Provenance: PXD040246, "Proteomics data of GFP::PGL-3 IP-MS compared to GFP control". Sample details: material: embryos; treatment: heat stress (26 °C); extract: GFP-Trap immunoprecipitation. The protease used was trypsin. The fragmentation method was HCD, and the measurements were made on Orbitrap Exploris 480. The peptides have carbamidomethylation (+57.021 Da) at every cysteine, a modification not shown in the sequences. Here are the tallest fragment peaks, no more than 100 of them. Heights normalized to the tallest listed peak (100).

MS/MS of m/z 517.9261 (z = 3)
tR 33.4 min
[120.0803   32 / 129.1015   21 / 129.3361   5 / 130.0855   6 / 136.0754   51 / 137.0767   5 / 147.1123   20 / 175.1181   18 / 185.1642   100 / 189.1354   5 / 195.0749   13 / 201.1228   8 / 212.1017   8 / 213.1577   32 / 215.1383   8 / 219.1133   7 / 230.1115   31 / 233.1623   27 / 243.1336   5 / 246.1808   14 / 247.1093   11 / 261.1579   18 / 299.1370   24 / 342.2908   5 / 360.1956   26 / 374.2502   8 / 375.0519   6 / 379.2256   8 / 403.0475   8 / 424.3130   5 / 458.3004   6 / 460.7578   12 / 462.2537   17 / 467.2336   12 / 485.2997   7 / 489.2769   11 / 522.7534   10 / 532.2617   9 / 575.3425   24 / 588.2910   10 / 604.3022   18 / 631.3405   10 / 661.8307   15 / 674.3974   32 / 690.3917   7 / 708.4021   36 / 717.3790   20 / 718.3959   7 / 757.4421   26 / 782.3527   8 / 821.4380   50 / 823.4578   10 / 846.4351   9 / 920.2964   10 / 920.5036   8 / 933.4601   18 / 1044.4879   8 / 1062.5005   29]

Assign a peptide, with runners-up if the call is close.
- TQFLESELDDAKR	99%

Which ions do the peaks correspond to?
[(120.0803, "F immonium"), (230.1115, "b2"), (1062.5005, "y9"), (717.3790, "y6"), (933.4601, "y8"), (604.3022, "y5"), (175.1181, "y1"), (661.8307, "y11 2+"), (467.2336, "y8 2+"), (489.2769, "y4"), (588.2910, "y10 2+"), (522.7534, "y9-H2O 2+"), (846.4351, "y7"), (212.1017, "b2-H2O"), (1044.4879, "y9-H2O"), (374.2502, "y3")]

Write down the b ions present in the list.
b2.

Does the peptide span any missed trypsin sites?
1 in total, after K12.

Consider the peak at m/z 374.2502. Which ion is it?
The peak at m/z 374.2502 is the ion y3, which here means the last 3 residues (AKR), charge 1+.